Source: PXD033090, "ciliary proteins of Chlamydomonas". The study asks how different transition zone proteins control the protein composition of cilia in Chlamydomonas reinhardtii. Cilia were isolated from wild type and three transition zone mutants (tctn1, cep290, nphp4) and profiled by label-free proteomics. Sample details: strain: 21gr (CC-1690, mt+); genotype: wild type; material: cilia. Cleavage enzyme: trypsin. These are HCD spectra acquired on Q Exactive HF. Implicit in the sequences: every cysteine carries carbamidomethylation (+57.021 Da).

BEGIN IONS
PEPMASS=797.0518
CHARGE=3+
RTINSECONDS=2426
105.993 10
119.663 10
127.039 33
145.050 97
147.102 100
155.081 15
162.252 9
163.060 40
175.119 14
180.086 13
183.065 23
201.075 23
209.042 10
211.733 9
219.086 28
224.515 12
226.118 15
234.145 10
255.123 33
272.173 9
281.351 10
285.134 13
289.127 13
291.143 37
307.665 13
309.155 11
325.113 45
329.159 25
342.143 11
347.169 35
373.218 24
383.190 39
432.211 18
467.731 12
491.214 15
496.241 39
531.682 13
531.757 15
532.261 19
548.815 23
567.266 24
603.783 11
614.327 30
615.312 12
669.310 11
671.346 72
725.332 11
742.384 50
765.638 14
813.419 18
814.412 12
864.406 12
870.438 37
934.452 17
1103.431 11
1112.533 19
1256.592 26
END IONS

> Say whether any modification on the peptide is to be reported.
No modification to report.

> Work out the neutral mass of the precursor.
Take the m/z, subtract 1.00728, multiply what remains by 3, and you get 2388.134 Da.

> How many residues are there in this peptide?
It contains 30 residues.

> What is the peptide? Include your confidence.
FHGPGAPGAAAGAAGSGGGAGAAGPGSPTR
Confidence: confident

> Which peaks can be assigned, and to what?
y7 = 671.346 | y8 = 742.384 | b12++ = 496.241 | y10 = 870.438 | y6 = 614.327 | y16 = 1256.592 | y3 = 373.218 | b6 = 567.266 | b13++ iso1 = 532.261 | y14 = 1112.533 | y9 = 813.419 | b10++ = 432.211 | b11 = 934.452 | b13++ = 531.757 | internal PGA = 226.118 | y1 = 175.119 | y6++ = 307.665 | b2 = 285.134 | b11++ = 467.731

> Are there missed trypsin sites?
The peptide contains none.

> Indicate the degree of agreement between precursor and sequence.
+0.7 ppm, based on a calculated m/z of 797.0512.